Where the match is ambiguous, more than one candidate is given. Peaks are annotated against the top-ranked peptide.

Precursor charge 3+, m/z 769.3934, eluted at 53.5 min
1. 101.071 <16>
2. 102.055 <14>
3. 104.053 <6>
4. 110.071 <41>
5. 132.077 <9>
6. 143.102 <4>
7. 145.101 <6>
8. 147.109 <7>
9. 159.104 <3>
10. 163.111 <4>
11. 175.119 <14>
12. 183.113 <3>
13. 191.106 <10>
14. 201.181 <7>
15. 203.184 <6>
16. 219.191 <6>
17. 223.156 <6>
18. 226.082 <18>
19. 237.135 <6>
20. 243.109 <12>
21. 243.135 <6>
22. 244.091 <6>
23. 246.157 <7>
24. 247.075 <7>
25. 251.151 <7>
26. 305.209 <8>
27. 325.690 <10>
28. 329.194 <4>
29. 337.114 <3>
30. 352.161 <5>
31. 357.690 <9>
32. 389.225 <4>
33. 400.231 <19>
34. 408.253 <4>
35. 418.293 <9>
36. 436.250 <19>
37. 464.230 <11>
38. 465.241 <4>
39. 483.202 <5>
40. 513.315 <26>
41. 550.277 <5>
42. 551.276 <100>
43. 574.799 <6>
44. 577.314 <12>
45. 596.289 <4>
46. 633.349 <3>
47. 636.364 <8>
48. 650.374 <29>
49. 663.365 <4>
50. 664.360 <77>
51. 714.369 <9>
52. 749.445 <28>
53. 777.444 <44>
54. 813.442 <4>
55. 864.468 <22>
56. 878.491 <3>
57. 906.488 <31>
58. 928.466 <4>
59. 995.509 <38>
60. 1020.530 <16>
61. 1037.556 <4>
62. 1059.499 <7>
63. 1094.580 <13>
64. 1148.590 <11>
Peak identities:
101.071 → Imm-Q
102.055 → Imm-E
104.053 → Imm-M
110.071 → Imm-H
175.119 → y1
223.156 → internal-HL-CO
226.082 → internal-EN-H2O
237.135 → internal-VH
243.109 → internal-NQ
243.135 → internal-LE
244.091 → internal-EN
246.157 → y2
247.075 → internal-MD
251.151 → internal-HL
305.209 → tag ion
325.690 → y6-CH4SO 2+
329.194 → y3-CH4SO
352.161 → internal-DVH
357.690 → y6 2+
400.231 → y4-CH4SO
408.253 → a1
436.250 → b1
464.230 → y4
465.241 → internal-DVHL
483.202 → internal-MDVH
513.315 → y5-CH4SO
551.276 → b2
577.314 → y5
636.364 → a3
650.374 → y6-CH4SO
664.360 → b3
714.369 → y6
749.445 → y7-CH4SO
777.444 → b4
813.442 → y7
864.468 → y8-CH4SO
878.491 → a5
906.488 → b5
928.466 → y8
995.509 → y9-CH4SO
1020.530 → b6
1059.499 → y9
1094.580 → y10-CH4SO
1148.590 → b7
Matches:
* (itraq8)-MDILENQVMDVHLAM(ox)AR, probability 99%
Modifications: an iTRAQ 8-plex tag on the N-terminus and oxidation on M15; Chemical formula: C90[13C]7H164N27[15N]O30S3; Calculated mass: 2305.1535 Da; Precursor mass error: +2.1 ppm; Cleavages seen: 15 of 16; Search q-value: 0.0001; Observed mass: 2305.158 Da

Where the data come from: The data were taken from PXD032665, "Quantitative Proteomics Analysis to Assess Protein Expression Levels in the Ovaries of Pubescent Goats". This one is from Capra hircus. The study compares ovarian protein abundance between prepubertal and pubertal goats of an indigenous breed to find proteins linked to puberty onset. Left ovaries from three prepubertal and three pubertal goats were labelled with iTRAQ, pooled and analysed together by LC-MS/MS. The sample: strain: Anhui white goat; material: ovary; itraq mix: prepubertal and pubertal ovaries. The digestion used trypsin. The peptides were measured on Q Exactive HF.